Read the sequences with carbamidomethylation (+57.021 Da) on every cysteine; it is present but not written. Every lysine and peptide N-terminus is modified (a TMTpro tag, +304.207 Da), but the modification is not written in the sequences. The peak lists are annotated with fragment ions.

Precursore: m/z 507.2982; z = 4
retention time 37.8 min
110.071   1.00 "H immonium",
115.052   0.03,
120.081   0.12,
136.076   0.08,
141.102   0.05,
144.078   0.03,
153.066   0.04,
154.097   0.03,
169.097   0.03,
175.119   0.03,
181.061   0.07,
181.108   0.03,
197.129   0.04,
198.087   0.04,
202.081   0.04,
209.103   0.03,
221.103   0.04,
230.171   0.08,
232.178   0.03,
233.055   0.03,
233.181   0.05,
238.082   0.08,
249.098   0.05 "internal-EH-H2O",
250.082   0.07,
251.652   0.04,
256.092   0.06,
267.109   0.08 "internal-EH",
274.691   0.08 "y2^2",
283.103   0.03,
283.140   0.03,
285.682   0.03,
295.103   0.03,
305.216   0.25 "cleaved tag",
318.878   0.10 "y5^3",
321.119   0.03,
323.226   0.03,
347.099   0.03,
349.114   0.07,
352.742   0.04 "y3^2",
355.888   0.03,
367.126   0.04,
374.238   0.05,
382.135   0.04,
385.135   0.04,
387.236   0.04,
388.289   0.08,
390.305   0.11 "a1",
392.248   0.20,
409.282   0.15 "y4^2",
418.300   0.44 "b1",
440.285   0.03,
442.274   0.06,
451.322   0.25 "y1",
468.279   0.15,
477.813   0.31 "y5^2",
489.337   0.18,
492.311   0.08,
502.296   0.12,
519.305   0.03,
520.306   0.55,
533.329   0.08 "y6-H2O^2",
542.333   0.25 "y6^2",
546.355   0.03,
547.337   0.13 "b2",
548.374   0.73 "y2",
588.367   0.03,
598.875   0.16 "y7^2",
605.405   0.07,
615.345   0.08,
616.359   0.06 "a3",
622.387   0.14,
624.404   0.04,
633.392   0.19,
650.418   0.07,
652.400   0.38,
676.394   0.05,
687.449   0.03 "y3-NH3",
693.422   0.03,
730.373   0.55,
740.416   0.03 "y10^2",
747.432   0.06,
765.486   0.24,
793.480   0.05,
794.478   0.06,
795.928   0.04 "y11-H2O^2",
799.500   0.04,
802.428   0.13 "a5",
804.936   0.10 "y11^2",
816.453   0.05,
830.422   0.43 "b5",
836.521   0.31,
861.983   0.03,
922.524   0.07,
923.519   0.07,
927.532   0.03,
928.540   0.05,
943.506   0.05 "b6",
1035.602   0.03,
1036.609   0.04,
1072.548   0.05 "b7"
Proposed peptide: LEN(-17.03)GELEHIRPK - 70%
Precursor neutral mass: 2025.164 Da

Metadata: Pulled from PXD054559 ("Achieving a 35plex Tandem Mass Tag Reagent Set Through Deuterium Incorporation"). In terms of species, the sample is from Homo sapiens. The study extends TMTpro isobaric tagging to a 35-plex set by adding deuterium-containing reporter variants, normalising non-deuterated and deuterated channels as separate sub-plexes joined by a bridge channel. The approach was applied to compare protein expression between human cell lines and to a cysteine chemoproteomics experiment for compounds binding Pin1 cysteine-113. Conditions of this sample: material: cells. The protein sample was treated with trypsin for digestion. Precursors were fragmented using HCD.